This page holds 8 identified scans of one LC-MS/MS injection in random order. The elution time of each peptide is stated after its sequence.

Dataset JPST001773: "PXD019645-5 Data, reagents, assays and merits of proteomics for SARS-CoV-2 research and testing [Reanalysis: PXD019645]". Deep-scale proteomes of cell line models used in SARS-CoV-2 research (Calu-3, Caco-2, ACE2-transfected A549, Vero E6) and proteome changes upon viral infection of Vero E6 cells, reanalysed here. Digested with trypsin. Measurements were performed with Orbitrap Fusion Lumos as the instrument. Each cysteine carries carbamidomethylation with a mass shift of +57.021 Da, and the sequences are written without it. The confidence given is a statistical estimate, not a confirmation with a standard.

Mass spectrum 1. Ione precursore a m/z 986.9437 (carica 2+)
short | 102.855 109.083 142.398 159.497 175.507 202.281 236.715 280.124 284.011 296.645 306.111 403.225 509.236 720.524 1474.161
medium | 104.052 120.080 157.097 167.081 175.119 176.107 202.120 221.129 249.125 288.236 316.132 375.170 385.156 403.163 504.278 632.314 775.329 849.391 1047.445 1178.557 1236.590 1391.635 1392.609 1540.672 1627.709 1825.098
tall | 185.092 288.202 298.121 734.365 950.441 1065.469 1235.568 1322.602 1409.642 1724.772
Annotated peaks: [(175.119, "y1"), (288.202, "y2"), (403.225, "y3"), (504.278, "y4"), (734.365, "y6"), (849.391, "y7"), (950.441, "y8"), (1065.469, "y9"), (1178.557, "y10"), (1235.568, "y11"), (1322.602, "y12"), (1409.642, "y13"), (1540.672, "y14"), (1627.709, "y15"), (1724.772, "y16"), (249.125, "b2"), (1047.445, "y9-H2O"), (1391.635, "y13-H2O"), (1392.609, "y13-NH3"), (221.129, "a2"), (157.097, "internal PS-CO"), (167.081, "internal PS-H2O"), (185.092, "internal PS"), (298.121, "internal PSM-H2O"), (306.111, "internal SMS"), (316.132, "internal PSM"), (403.163, "internal PSMS"), (104.052, "Imm-M"), (120.080, "Imm-F")]
Top candidate: FTPSMSSGLDTDTETDLR
How sure: very high
RT (min): 10.9

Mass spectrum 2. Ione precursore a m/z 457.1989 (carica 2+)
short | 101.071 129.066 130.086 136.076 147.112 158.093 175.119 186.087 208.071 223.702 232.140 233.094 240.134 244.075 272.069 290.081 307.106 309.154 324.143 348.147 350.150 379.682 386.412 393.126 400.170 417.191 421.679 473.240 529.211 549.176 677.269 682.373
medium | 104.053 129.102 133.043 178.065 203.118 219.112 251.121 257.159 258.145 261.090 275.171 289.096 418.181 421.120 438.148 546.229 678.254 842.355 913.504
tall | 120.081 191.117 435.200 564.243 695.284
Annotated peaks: [(147.112, "y1"), (275.171, "y2"), (435.200, "y3"), (564.243, "y4"), (695.284, "y5"), (348.147, "y5^2"), (842.355, "y6"), (421.679, "y6^2"), (219.112, "b2"), (350.150, "b3"), (129.102, "y1-H2O"), (130.086, "y1-NH3"), (257.159, "y2-H2O"), (258.145, "y2-NH3"), (417.191, "y3-H2O"), (546.229, "y4-H2O"), (677.269, "y5-H2O"), (678.254, "y5-NH3"), (191.117, "a2"), (233.094, "internal ME-CO"), (261.090, "internal ME"), (272.069, "internal EC-H2O"), (289.096, "internal CQ"), (290.081, "internal EC"), (421.120, "internal MEC"), (549.176, "internal MECQ"), (101.071, "Imm-Q"), (104.053, "Imm-M"), (120.081, "Imm-F"), (133.043, "Imm-C(cam)")]
Top candidate: AFMECQK
How sure: very high
RT (min): 4.5

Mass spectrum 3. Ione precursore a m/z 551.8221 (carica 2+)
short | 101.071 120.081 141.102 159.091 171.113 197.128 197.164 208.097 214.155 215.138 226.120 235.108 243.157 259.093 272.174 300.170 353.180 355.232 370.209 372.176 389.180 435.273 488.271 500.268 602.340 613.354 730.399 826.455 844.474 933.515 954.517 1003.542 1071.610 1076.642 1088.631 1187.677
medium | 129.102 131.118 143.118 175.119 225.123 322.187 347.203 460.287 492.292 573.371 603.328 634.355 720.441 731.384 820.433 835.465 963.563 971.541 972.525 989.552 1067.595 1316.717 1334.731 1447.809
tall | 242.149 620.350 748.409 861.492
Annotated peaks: [(175.119, "y1"), (322.187, "y2"), (435.273, "y3"), (492.292, "y4"), (620.350, "y5"), (748.409, "y6"), (861.492, "y7"), (989.552, "y8"), (242.149, "b2"), (355.232, "b3"), (603.328, "y5-NH3"), (731.384, "y6-NH3"), (972.525, "y8-NH3"), (225.123, "b2-NH3"), (214.155, "a2"), (143.118, "internal GL-CO"), (171.113, "internal GL"), (370.209, "internal QLQ"), (101.071, "Imm-Q"), (120.081, "Imm-F")]
Top candidate: LQLQQGLFR
How sure: very high
RT (min): 10.7

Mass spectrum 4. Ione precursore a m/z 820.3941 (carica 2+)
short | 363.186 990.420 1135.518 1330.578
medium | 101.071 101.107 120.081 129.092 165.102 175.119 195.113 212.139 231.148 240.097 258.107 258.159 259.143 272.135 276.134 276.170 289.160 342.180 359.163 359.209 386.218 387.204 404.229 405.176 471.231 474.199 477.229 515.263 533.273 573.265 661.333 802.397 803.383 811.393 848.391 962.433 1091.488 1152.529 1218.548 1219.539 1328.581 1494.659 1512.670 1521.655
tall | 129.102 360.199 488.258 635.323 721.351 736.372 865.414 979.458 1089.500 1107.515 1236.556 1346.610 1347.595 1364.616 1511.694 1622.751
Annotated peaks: [(175.119, "y1"), (289.160, "y2"), (360.199, "y3"), (488.258, "y4"), (635.323, "y5"), (736.372, "y6"), (865.414, "y7"), (979.458, "y8"), (1107.515, "y9"), (1236.556, "y10"), (1364.616, "y11"), (1511.694, "y12"), (276.170, "b2"), (404.229, "b3"), (533.273, "b4"), (661.333, "b5"), (1152.529, "b9"), (272.135, "y2-NH3"), (471.231, "y4-NH3"), (848.391, "y7-NH3"), (962.433, "y8-NH3"), (1089.500, "y9-H2O"), (1218.548, "y10-H2O"), (1219.539, "y10-NH3"), (1346.610, "y11-H2O"), (1347.595, "y11-NH3"), (1494.659, "y12-NH3"), (258.159, "b2-H2O"), (259.143, "b2-NH3"), (386.218, "b3-H2O"), (387.204, "b3-NH3"), (515.263, "b4-H2O"), (101.107, "a1"), (811.393, "prec-H2O^2"), (240.097, "internal QE-H2O"), (258.107, "internal QE"), (276.134, "internal FQ"), (405.176, "internal FQE"), (101.071, "Imm-Q"), (120.081, "Imm-F")]
Top candidate: KFQEQNETFQANR
How sure: very high
RT (min): 4.6

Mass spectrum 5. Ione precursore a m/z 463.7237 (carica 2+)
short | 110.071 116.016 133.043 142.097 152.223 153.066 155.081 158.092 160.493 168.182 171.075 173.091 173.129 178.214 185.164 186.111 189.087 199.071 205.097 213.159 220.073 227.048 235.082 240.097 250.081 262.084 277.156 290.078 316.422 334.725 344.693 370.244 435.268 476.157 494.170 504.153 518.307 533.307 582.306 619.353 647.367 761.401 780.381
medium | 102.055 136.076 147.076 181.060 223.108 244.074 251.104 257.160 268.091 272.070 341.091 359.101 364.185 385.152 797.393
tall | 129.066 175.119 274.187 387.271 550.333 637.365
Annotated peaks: [(175.119, "y1"), (274.187, "y2"), (387.271, "y3"), (550.333, "y4"), (637.365, "y5"), (797.393, "y6"), (290.078, "b2"), (158.092, "y1-NH3"), (257.160, "y2-NH3"), (370.244, "y3-NH3"), (533.307, "y4-NH3"), (619.353, "y5-H2O"), (272.070, "b2-H2O"), (359.101, "b3-H2O"), (102.055, "a1"), (262.084, "a2"), (185.164, "internal LV-CO"), (213.159, "internal LV"), (223.108, "internal SY-CO"), (251.104, "internal SY"), (277.156, "internal YL"), (364.185, "internal SYL"), (133.043, "Imm-C(cam)"), (136.076, "Imm-Y")]
Top candidate: ECSYLVR
How sure: very high
RT (min): 6.2

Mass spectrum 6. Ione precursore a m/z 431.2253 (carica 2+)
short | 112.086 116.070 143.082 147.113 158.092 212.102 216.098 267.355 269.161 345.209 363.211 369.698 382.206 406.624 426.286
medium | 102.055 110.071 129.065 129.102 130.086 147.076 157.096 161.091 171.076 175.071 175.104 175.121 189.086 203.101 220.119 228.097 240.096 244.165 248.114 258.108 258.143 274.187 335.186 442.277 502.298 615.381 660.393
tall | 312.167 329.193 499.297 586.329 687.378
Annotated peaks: [(175.121, "y1"), (329.193, "y3"), (442.277, "y4"), (499.297, "y5"), (586.329, "y6"), (687.378, "y7"), (175.071, "b2"), (158.092, "y1-NH3"), (312.167, "y3-NH3"), (335.186, "y7-H2O^2"), (258.108, "b3-H2O"), (147.076, "a2"), (161.091, "internal ST-CO"), (171.076, "internal ST-H2O"), (189.086, "internal ST"), (258.143, "internal SGI"), (112.086, "Imm-R-NH3")]
Top candidate: SSTSGIPGR
How sure: very high
RT (min): 3.8

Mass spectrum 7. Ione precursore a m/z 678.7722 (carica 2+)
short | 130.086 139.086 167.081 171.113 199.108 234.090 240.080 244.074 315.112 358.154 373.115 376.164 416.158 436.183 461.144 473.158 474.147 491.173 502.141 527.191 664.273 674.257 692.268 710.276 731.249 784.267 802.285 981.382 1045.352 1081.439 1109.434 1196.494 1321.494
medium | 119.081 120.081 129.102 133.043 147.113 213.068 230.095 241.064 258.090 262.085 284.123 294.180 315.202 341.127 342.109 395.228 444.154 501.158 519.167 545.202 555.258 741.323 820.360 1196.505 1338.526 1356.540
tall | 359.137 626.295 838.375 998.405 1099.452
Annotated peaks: [(147.113, "y1"), (294.180, "y2"), (395.228, "y3"), (555.258, "y4"), (626.295, "y5"), (741.323, "y6"), (838.375, "y7"), (998.405, "y8"), (1099.452, "y9"), (1196.505, "y10"), (258.090, "b2"), (359.137, "b3"), (519.167, "b4"), (731.249, "b6"), (802.285, "b7"), (129.102, "y1-H2O"), (130.086, "y1-NH3"), (820.360, "y7-H2O"), (981.382, "y8-NH3"), (1081.439, "y9-H2O"), (240.080, "b2-H2O"), (341.127, "b3-H2O"), (501.158, "b4-H2O"), (784.267, "b7-H2O"), (1045.352, "b9-H2O"), (133.043, "a1"), (230.095, "a2"), (491.173, "a4"), (1356.540, "prec"), (171.113, "internal PT-CO"), (199.108, "internal PT"), (234.090, "internal TC-CO"), (244.074, "internal TC-H2O"), (262.085, "internal TC"), (284.123, "internal PDA"), (373.115, "internal CPD"), (444.154, "internal CPDA"), (545.202, "internal PDACT"), (692.268, "internal PDACTF"), (120.081, "Imm-F")]
Top candidate: CPTCPDACTFK
How sure: very high
RT (min): 6.0

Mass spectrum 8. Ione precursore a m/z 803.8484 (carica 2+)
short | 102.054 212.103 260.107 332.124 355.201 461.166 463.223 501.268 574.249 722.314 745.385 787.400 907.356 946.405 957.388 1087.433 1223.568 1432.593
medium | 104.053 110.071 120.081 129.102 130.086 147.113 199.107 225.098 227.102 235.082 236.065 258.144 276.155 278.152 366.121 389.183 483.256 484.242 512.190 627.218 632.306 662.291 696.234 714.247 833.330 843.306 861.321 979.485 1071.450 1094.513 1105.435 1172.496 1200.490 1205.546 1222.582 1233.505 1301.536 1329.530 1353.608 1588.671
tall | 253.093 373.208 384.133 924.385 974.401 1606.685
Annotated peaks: [(147.113, "y1"), (278.152, "y2"), (662.291, "b6"), (924.385, "b8"), (1071.450, "b9"), (1200.490, "b10"), (1329.530, "b11"), (129.102, "y1-H2O"), (130.086, "y1-NH3"), (389.183, "y3-H2O"), (1301.536, "y11-H2O"), (907.356, "b8-NH3"), (1172.496, "a10"), (1606.685, "prec"), (102.054, "Imm-E"), (104.053, "Imm-M"), (120.081, "Imm-F")]
Top candidate: RMTGSEFDFEEMK
How sure: very high
RT (min): 9.1